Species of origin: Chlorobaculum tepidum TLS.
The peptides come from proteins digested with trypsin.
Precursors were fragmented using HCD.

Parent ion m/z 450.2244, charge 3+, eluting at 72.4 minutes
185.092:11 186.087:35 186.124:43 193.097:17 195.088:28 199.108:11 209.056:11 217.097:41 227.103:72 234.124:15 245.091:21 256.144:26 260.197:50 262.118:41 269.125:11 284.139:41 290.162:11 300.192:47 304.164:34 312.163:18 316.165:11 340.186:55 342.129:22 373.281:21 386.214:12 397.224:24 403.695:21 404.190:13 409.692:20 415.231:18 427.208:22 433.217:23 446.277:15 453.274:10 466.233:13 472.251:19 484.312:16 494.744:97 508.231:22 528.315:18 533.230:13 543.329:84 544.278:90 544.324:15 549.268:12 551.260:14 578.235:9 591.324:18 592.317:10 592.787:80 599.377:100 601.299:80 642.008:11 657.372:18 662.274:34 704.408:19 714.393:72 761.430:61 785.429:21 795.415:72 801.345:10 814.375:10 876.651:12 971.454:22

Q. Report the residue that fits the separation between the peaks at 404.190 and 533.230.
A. The two peaks differ by 129.040; this matches glutamate (E), residue mass 129.043.

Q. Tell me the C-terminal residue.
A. R (arginine).

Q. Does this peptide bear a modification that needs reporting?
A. No, there is none to report.

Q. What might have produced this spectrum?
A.
1) FNVGLREENDR, 99%

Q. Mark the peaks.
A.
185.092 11 unknown
186.087 35 unknown
186.124 43 unknown
193.097 17 unknown
195.088 28 unknown
199.108 11 unknown
209.056 11 unknown
217.097 41 unknown
227.103 72 unknown
234.124 15 a2
245.091 21 b2-NH3
256.144 26 unknown
260.197 50 unknown
262.118 41 b2
269.125 11 unknown
284.139 41 unknown
290.162 11 unknown
300.192 47 unknown
304.164 34 unknown
312.163 18 unknown
316.165 11 unknown
340.186 55 unknown
342.129 22 unknown
373.281 21 unknown
386.214 12 unknown
397.224 24 unknown
403.695 21 unknown
404.190 13 y3
409.692 20 y6++
415.231 18 unknown
427.208 22 unknown
433.217 23 unknown
446.277 15 unknown
453.274 10 unknown
466.233 13 y7++
472.251 19 unknown
484.312 16 unknown
494.744 97 y8++
508.231 22 unknown
528.315 18 unknown
533.230 13 y4
543.329 84 unknown
544.278 90 y9++
544.324 15 unknown
549.268 12 unknown
551.260 14 unknown
578.235 9 unknown
591.324 18 unknown
592.317 10 unknown
592.787 80 y10-NH3++
599.377 100 unknown
601.299 80 y10++
642.008 11 unknown
657.372 18 unknown
662.274 34 y5
704.408 19 unknown
714.393 72 unknown
761.430 61 unknown
785.429 21 unknown
795.415 72 unknown
801.345 10 y6-NH3
814.375 10 unknown
876.651 12 unknown
971.454 22 y8-NH3
Likely also present: NAGNPWLK, charge 2, m/z 450.24; its peaks: b2 = 186.087; y2 = 260.197; y3 = 446.277; y4 = 543.329; y5 = 657.372; y6 = 714.393; y7 = 785.429